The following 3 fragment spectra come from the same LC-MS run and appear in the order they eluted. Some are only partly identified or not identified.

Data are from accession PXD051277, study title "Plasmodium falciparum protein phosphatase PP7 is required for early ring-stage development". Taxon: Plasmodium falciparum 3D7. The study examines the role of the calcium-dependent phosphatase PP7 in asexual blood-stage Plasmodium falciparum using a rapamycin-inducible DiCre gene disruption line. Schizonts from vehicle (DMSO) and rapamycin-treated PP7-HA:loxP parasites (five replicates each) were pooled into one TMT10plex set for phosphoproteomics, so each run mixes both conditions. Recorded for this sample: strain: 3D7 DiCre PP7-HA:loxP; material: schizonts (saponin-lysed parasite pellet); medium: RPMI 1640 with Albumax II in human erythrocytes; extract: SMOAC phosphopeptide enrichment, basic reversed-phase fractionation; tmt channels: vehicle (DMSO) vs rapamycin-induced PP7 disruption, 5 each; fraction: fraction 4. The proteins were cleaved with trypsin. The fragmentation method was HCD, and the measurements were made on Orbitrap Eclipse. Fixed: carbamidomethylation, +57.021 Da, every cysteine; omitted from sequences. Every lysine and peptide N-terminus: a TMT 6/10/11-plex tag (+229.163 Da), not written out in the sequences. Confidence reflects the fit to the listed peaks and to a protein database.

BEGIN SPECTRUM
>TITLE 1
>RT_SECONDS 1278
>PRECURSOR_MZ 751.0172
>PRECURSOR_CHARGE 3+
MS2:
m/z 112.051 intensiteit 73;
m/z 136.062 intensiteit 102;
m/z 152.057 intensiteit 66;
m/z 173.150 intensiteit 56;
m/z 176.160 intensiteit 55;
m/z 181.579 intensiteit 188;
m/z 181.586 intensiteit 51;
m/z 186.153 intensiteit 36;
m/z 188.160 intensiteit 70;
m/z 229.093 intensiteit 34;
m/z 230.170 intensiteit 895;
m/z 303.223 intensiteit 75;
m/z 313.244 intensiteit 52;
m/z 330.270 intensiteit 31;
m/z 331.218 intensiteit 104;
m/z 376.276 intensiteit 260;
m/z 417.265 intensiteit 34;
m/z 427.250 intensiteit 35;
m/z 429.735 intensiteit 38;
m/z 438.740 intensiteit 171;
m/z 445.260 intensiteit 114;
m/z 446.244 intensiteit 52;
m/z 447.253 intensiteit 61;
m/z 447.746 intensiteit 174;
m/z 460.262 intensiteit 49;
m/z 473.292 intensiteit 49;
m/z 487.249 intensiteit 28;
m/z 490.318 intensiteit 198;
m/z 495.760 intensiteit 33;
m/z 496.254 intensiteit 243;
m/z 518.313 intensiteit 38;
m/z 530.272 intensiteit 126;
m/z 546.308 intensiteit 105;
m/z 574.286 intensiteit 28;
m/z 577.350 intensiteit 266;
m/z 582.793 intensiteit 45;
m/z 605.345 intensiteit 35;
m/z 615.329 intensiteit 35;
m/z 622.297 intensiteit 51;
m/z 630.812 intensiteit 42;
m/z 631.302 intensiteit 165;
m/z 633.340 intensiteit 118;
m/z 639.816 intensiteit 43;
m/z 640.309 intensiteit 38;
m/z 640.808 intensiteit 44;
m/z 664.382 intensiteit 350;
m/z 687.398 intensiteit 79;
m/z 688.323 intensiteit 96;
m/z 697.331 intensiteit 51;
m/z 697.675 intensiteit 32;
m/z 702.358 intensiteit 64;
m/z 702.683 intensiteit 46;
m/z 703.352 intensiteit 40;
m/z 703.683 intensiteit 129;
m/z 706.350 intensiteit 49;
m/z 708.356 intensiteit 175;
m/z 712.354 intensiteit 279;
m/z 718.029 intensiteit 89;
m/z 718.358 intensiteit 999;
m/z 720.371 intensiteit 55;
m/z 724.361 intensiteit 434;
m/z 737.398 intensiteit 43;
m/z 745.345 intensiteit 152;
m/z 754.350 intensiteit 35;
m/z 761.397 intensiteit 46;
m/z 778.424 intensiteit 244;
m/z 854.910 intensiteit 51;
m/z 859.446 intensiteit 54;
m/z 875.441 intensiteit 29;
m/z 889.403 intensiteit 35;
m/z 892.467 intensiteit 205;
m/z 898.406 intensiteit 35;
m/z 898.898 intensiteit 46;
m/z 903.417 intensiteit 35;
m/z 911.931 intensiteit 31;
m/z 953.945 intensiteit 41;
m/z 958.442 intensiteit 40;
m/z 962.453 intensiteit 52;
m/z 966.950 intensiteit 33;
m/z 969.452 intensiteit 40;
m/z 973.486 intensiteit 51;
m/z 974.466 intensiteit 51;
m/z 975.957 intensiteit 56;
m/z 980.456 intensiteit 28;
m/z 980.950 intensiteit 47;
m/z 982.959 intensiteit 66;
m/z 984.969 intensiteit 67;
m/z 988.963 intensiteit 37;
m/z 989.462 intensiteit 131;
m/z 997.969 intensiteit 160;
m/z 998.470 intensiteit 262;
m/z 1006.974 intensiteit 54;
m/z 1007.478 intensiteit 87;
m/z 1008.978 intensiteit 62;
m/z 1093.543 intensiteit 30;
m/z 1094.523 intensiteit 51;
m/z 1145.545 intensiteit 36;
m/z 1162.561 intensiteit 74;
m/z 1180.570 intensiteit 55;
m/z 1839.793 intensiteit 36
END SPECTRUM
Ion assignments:
y1 +K	376.276
y2 +N	490.318
y3 +S	577.350
y4 +S	664.382
y5 +N	778.424
y6 +N	892.467
y8 +SN[Deamidated]	1094.523
b1 +T	331.218
b2 +N	445.260
b3 +T	546.308
b4 +S	633.340
b5 +S	720.371
b6^2+ +R	438.740
b7^2+ +N	495.760
y2-NH3	473.292
y5-NH3	761.397
y6-NH3	875.441
y14-H3PO4^2+	854.910
y15-H3PO4^2+	911.931
b2-H2O	427.250
b4-H2O	615.329
b5-H2O	702.358
b5-NH3	703.352
b6-NH3	859.446
b6-H2O^2+	429.735
b7-NH3	973.486
b7-NH3^2+	487.249
b8-H3PO4^2+	530.272
b10-H3PO4^2+	631.302
b11-H3PO4^2+	688.323
b15-H3PO4^2+	889.403
a1	303.223
a2	417.265
a3	518.313
a4	605.345
parent-H3PO4^3+	718.358
parent-NH3^3+	745.345
internal NN	229.093
whole tag	230.170
Candidate sequences: {"TNTSSRNS[Phospho]SN[Deamidated]NNSSNK": 0.65, "TNTSSRN[Deamidated]S[Phospho]SNNNSSNK": 0.25}
Protein: SNF2 helicase, putative (PF3D7_0624600, C6KT82)
Species: Plasmodium falciparum
Neutral mass: 2250.030 Da

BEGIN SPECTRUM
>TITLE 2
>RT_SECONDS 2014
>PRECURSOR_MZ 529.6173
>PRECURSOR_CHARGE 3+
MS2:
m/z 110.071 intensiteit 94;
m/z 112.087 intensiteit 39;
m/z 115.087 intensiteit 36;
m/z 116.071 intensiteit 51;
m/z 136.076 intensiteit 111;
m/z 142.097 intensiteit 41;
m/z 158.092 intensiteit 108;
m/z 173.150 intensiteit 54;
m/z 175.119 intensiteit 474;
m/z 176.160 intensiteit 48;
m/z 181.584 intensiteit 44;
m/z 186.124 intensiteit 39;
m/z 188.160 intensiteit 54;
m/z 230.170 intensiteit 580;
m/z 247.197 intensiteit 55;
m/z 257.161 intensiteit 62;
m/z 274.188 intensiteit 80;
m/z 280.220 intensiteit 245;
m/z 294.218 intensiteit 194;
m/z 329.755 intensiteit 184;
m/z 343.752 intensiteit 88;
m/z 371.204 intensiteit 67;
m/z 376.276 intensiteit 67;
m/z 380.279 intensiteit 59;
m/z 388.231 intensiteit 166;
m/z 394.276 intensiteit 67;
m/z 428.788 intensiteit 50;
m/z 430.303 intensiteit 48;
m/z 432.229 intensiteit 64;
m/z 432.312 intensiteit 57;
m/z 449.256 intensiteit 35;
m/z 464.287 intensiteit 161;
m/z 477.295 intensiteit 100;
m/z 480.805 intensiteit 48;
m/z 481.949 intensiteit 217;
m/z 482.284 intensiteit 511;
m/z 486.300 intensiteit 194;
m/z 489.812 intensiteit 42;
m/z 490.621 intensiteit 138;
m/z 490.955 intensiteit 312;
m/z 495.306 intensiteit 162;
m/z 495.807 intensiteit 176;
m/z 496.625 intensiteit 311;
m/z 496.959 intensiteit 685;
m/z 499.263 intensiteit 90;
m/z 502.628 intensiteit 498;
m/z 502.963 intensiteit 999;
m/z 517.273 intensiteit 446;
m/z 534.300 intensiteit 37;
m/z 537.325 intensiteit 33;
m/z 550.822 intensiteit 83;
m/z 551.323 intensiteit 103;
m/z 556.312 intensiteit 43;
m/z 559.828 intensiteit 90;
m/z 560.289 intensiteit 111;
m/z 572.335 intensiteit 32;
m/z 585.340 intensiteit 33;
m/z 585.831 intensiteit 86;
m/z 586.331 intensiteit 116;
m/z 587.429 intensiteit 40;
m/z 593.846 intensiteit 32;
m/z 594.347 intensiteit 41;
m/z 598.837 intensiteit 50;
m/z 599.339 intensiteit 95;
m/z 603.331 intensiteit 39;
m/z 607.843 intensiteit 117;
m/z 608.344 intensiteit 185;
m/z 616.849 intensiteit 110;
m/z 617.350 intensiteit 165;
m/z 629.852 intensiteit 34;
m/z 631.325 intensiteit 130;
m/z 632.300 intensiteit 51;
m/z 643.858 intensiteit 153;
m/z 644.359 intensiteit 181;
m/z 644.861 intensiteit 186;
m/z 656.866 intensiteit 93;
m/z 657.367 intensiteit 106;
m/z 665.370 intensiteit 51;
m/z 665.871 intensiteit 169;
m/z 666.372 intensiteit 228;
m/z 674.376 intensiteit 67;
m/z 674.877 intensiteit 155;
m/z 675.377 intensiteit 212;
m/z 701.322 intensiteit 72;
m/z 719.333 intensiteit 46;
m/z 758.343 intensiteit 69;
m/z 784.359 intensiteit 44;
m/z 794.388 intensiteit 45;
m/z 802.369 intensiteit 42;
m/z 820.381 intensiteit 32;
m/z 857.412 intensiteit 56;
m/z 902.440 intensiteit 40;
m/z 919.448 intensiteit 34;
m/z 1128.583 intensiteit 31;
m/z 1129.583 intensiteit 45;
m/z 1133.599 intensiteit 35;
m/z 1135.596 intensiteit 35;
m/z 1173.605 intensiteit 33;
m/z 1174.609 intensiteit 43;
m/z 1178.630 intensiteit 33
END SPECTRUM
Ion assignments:
y1 +R	175.119
y2 +V	274.188
y3 +N	388.231
y4 +E	517.273
y5 +D	632.300
b1 +K	587.429
b1^2+	294.218
b2^2+ +V	343.752
b3^2+ +T	394.276
y1-NH3	158.092
y2-NH3	257.161
y3-NH3	371.204
y4-H2O	499.263
y6-H3PO4	701.322
y7-H3PO4	802.369
b4-H3PO4^2+	428.788
b5-H3PO4^2+	486.300
b6-H3PO4^2+	550.822
b7-H3PO4^2+	607.843
parent-H3PO4^3+	496.625
immonium R-NH3	112.087
whole tag	230.170
parent-H3PO4^3+ isotope	496.959
b6-H3PO4^2+ isotope	551.323
b7-H3PO4^2+ isotope	608.344
Candidate sequences: {"KVTS[Phospho]DENVR isolated at M+1": 0.65, "KVT[Phospho]SDENVR isolated at M+1": 0.30}
Protein: RanBD1 domain-containing protein (PF3D7_0404300, Q8I1Y6)
Species: Plasmodium falciparum
Neutral mass: 1585.830 Da (M+1 peak)

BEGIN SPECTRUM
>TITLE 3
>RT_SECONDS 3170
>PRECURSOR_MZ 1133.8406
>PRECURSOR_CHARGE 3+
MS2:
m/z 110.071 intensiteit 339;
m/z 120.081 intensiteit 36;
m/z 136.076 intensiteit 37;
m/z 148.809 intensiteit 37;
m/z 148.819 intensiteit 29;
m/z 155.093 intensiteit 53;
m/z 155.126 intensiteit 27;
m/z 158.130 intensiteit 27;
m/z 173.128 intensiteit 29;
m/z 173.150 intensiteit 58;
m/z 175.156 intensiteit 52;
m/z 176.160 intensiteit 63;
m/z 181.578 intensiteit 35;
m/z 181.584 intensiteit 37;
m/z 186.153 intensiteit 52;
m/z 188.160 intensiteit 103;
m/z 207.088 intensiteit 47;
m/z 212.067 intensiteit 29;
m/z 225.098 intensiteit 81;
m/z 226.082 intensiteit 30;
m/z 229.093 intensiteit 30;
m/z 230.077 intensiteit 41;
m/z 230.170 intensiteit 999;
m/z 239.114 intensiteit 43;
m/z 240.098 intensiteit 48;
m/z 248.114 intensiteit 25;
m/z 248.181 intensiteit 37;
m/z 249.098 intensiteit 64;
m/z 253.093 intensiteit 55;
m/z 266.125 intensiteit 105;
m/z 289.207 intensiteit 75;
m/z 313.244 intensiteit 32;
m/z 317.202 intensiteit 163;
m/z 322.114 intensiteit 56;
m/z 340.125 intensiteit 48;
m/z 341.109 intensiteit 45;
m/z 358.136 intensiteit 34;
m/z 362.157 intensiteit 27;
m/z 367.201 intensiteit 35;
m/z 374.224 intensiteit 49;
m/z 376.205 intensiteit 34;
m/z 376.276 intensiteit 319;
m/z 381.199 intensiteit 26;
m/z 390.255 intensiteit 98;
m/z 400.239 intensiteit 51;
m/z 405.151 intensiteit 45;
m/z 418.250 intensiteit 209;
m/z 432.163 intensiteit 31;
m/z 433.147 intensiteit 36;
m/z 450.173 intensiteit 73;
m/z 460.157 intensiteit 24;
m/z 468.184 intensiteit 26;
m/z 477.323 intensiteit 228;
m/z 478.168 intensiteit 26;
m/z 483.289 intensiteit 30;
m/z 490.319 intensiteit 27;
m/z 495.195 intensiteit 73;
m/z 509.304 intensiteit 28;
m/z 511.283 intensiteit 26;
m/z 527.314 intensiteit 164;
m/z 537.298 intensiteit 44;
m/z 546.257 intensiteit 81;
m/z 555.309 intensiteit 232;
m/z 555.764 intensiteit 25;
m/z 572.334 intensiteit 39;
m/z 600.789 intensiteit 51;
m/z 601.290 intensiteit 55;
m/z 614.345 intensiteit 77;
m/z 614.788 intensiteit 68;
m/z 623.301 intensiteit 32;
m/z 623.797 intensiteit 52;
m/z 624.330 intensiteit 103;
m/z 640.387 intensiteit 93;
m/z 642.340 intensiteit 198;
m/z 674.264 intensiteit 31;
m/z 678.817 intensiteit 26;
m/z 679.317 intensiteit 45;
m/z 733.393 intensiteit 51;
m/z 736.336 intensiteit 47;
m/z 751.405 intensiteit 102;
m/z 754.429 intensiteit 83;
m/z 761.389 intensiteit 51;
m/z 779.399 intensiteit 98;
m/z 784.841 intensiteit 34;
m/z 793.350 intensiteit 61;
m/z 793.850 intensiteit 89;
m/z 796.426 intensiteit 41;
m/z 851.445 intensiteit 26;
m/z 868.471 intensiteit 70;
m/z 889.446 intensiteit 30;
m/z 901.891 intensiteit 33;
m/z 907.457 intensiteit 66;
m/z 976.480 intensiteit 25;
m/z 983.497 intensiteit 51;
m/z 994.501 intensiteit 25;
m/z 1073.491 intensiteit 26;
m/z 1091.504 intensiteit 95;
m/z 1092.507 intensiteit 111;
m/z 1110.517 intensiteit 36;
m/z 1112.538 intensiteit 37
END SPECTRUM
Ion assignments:
y1 +K	376.276
y2 +T	477.323
y3 +Y	640.387
y4 +N	754.429
y5 +N	868.471
y6 +D	983.497
y7 +E	1112.538
b1 +S	317.202
b2 +T	418.250
b3 +H	555.309
b4 +S	642.340
b5 +H	779.399
b6 +Q	907.457
y5-NH3	851.445
b2-H2O	400.239
b3-H2O	537.298
b4-H2O	624.330
b5-H2O	761.389
b5-H2O^2+	381.199
b6-H2O	889.446
b7-H3PO4	976.480
b8-H3PO4	1091.504
b8-H3PO4^2+	546.257
b9-H3PO4^2+	614.788
b10-H3PO4^2+	678.817
b12-H3PO4^2+	793.350
a1	289.207
a2	390.255
a3	527.314
a4	614.345
a5	751.405
internal HS-H2O	207.088
internal HS	225.098
internal NN	229.093
internal ND	230.077
internal TH	239.114
internal DH	253.093
internal HQ	266.125
internal QND	358.136
internal HSH	362.157
internal DHQN	495.195
immonium H	110.071
immonium F	120.081
immonium Y	136.076
whole tag	230.170
b10-H3PO4^2+ isotope	679.317
b12-H3PO4^2+ isotope	793.850
b8-H3PO4 isotope	1092.507
Candidate sequences: {"STHSHQS[Phospho]DHQNDFSLQQEDNNYTK isolated at M+1": 0.98}
Molecular formula: C133[13C]8H211N40[15N]2O54P
Backbone bonds with an ion: 13 of 23
Protein: acetate--CoA ligase (PF3D7_0627800, C6KTB4)
Species: Plasmodium falciparum
Neutral mass: 3398.500 Da (M+1 peak)